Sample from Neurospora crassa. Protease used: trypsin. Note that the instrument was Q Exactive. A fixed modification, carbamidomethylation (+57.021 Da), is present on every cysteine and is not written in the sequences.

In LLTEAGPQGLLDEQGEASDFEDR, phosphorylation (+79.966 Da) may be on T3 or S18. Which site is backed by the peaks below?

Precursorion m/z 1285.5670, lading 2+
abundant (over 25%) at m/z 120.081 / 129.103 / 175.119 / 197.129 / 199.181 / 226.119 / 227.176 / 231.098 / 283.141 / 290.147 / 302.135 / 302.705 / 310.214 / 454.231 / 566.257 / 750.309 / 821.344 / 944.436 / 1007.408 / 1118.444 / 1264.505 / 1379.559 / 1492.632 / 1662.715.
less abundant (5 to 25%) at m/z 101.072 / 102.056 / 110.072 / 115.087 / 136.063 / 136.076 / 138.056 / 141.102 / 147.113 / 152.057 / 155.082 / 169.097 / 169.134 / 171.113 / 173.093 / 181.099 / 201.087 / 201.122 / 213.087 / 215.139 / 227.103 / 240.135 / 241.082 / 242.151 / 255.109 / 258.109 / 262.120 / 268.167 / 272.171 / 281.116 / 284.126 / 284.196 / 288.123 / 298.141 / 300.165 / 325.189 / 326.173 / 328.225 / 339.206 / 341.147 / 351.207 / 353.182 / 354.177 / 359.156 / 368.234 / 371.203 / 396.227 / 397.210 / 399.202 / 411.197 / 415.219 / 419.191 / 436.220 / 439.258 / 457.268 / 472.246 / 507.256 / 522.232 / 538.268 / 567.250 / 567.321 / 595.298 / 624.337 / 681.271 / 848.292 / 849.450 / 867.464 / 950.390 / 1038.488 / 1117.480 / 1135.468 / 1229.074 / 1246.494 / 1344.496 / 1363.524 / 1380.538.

The site turns out to be S18: LLTEAGPQGLLDEQGEAS[Phospho]DFEDR. Putting the modification on S18 matches b3 at 328.225, b4 at 457.268 and b9 at 867.464; putting it on T3 does not.

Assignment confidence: 0.99
Peak identities: 175.119 is y1, 290.147 is y2, 419.191 is y3, 566.257 is y4, 848.292 is y6, 227.176 is b2, 328.225 is b3, 457.268 is b4, 867.464 is b9, 750.309 is y6-H3PO4, 821.344 is y7-H3PO4, 950.390 is y8-H3PO4, 1007.408 is y9-H3PO4, 1135.468 is y10-H3PO4, 1264.505 is y11-H3PO4, 1344.496 is y11-H2O, 1379.559 is y12-H3PO4, 1492.632 is y13-H3PO4, 1662.715 is y15-H3PO4, 944.436 is y17-H3PO4(2+), 310.214 is b3-H2O, 439.258 is b4-H2O, 567.321 is b6-H2O, 849.450 is b9-H2O, 199.181 is a2, 155.082 is internal-GP, 171.113 is internal-GL, 173.093 is internal-EA-CO, 197.129 is internal-LT-H2O, 201.087 is internal-EA, 213.087 is internal-TE-H2O, 215.139 is internal-LT, 226.119 is internal-PQ, 231.098 is internal-TE, 258.109 is internal-EQ, 283.141 is internal-GPQ, 284.126 is internal-TEA-H2O, 284.196 is internal-GLL, 302.135 is internal-TEA, 354.177 is internal-AGPQ, 359.156 is internal-TEAG, 396.227 is internal-PQGL, 415.219 is internal-LTEA, 624.337 is internal-PQGLLD, 101.072 is immonium Q, 102.056 is immonium E, 120.081 is immonium F